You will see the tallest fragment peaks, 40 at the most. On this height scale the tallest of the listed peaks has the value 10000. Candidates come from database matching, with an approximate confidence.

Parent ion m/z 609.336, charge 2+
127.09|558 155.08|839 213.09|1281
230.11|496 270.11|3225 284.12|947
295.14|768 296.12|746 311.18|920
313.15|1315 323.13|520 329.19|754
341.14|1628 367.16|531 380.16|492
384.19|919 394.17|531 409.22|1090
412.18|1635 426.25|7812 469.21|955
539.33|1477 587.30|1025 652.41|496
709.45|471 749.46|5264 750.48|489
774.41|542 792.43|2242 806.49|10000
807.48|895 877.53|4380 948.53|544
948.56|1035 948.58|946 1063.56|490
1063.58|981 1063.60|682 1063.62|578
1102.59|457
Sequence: GPDAAGPLLPGRP
Estimated probability: 99%
Next best: none found
PTMs: none
Molecular formula: C54H88N16O16
Matched intensity: 83%
From protein: Carboxypeptidase D (CPD, O75976)
Neutral mass: 1216.657 Da
Stretches of unproven order: G1-P2, G11-R12
Explained peaks:
127.09|558[a(2)] 155.08|839[b(2)] 213.09|1281[internal PD]
230.11|496[?] 270.11|3225[b(3)] 284.12|947[internal PDA]
295.14|768[?] 296.12|746[?] 311.18|920[?]
313.15|1315[a(4)] 323.13|520[b(4)-H2O] 329.19|754[y(3)]
341.14|1628[b(4)] 367.16|531[?] 380.16|492[?]
384.19|919[a(5)] 394.17|531[b(5)-H2O] 409.22|1090[y(4)-NH3]
412.18|1635[b(5)] 426.25|7812[y(4)] 469.21|955[b(6)]
539.33|1477[y(5)] 587.30|1025[?] 652.41|496[y(6)]
709.45|471[?] 749.46|5264[y(7)] 750.48|489[?]
774.41|542[b(9)-H2O] 792.43|2242[b(9)] 806.49|10000[y(8)]
807.48|895[?] 877.53|4380[y(9)] 948.53|544[?]
948.56|1035[y(10)] 948.58|946[?] 1063.56|490[?]
1063.58|981[y(11)] 1063.60|682[?] 1063.62|578[?]
1102.59|457[b(12)]

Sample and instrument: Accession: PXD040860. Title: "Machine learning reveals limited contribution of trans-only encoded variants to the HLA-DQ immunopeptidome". This sample is of Homo sapiens origin. Experimental condition: run type: fraction series; strain: IHW09090; material: HLA-homozygous B lymphoblastoid cells; medium: RPMI with 15% fetal bovine serum and sodium pyruvate; extract: HLA-DQ-bound peptides (SPVL3 antibody affinity eluate); fraction: RP-HPLC fraction 19. Protease treatment was omitted before the peptides were measured. The instrument was TripleTOF 5600.